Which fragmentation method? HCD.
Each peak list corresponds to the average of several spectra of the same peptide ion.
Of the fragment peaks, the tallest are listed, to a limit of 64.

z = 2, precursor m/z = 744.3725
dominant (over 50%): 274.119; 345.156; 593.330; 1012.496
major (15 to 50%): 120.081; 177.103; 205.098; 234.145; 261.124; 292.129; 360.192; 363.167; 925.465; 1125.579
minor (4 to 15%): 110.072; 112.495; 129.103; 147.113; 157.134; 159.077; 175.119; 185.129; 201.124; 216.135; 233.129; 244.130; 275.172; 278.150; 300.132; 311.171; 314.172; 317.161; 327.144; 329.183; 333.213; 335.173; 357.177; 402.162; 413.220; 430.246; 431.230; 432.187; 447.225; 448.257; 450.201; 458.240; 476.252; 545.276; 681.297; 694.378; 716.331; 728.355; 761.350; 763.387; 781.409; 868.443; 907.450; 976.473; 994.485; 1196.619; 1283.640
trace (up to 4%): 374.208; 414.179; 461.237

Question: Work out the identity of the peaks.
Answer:
ion	m/z
immonium F	120.08
y1-H2O	129.10
y1	147.11
internal-AI-CO	157.13
internal-SA	159.08
a2	177.10
internal-AI	185.13
internal-IS	201.12
b2	205.10
y2-H2O	216.14
internal-PY-CO	233.13
y2	234.15
internal-PY	261.12
b3-H2O	274.12
b3	292.13
internal-AISG	329.18
y3	333.21
a4	335.17
b4-H2O	345.16
internal-PYV	360.19
b4	363.17
internal-PYVS	447.23
a5	448.26
b5-H2O	458.24
internal-TPYV	461.24
b5	476.25
b6-H2O	545.28
y5	593.33
y6	694.38
y7	781.41
y8	868.44
y9-H2O	907.45
y9	925.47
y10-H2O	994.49
y10	1012.50
y11	1125.58
y12	1196.62
y13	1283.64

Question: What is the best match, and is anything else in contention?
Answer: GFSAISGSSTPYVSK
How sure: confident

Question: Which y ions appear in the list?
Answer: y1, y2, y3, y5, y6, y7, y8, y9, y10, y11, y12 and y13.

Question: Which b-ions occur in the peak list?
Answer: b2, b3, b4 and b5.